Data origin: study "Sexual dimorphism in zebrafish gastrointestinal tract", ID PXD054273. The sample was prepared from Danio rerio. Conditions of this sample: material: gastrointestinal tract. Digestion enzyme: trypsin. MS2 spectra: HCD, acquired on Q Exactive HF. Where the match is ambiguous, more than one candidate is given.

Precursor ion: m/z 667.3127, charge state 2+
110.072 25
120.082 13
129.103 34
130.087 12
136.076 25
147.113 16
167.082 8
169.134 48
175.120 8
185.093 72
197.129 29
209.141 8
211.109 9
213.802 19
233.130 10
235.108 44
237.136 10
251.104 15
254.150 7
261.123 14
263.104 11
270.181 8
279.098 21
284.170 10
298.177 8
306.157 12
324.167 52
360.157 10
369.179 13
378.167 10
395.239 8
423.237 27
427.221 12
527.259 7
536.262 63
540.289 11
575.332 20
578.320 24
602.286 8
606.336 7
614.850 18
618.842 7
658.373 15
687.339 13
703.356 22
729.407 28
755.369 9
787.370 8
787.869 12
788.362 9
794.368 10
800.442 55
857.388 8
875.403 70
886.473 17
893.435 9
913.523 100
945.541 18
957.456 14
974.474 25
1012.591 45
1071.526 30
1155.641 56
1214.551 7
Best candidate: DFPVGDYGQAHK [99%]
Modified residues: none
Elemental formula: C60H84N16O19
Cleavages seen: 7 of 11
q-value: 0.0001
Species: Danio rerio
Precursor neutral mass: 1332.611 Da
Order not fixed by the main ion series: D1-F2, G5-D6, G8-A10
Peaks accounted for:
110.072 imm(H)
120.082 imm(F)
129.103 y1-H2O+
130.087 y1-NH3+
136.076 imm(Y)
147.113 y1+
235.108 a2+
254.150 int PVG
263.104 b2+
284.170 y2+
360.157 b3+
369.179 int PVGD
527.259 y10-H2O++
536.262 y10++
540.289 y5+
703.356 y6+
857.388 y8-H2O+
875.403 y8+
957.456 y9-NH3+
974.474 y9+
1071.526 y10+